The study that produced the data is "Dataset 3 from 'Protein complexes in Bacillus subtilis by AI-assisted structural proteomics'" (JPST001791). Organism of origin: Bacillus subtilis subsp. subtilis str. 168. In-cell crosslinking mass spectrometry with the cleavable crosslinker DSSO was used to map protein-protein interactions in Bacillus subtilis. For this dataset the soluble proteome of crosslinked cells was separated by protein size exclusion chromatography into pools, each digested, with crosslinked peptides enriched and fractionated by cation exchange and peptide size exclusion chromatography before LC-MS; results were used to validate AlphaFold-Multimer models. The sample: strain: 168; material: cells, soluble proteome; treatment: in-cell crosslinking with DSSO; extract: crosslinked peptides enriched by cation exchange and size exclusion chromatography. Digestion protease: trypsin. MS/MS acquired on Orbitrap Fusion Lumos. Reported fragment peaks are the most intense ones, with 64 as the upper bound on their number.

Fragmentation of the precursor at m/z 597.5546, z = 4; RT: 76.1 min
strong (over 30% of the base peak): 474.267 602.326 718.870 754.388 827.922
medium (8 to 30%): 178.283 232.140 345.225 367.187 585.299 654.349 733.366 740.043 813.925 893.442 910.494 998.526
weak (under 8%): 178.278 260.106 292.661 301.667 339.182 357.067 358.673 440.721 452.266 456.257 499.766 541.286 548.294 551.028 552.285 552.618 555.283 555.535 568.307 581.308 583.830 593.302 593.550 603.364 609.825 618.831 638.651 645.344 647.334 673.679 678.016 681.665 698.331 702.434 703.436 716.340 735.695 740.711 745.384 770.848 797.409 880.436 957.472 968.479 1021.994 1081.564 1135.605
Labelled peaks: 232.140 [y2], 260.106 [MQ internal], 292.661 [y5-H2O++], 301.667 [y5++], 345.225 [y3], 358.673 [y6-NH3++], 367.187 [y6++], 440.721 [y7++], 456.257 [y4-H2O], 474.267 [y4], 552.285 [b14+++], 552.618 [b14+++ iso1], 568.307 [b9++], 585.299 [y5-NH3], 593.302 [precursor-NH3++++], 593.550 [precursor-NH3++++ iso1], 602.326 [y5], 609.825 [b10-H2O++], 618.831 [b10++], 638.651 [b16+++], 645.344 [b11-H2O++], 654.349 [b11++], 681.665 [b17+++], 716.340 [y6-NH3], 718.870 [b12++], 733.366 [y6], 745.384 [b13-H2O++], 754.388 [b13++], 797.409 [b6], 827.922 [b14++], 880.436 [y7], 893.442 [b15++], 910.494 [b7], 957.472 [b16++], 1021.994 [b17++], 1135.605 [b9]
Assignment: YVIHFHLPQTAEAFMQEIGR
Confidence: 0.50
Other contenders: YVIHFHIPQTAEAFMQEIGR, probability 0.50
Mass alone cannot separate the I and L versions.
Neutral mass: 2386.189 Da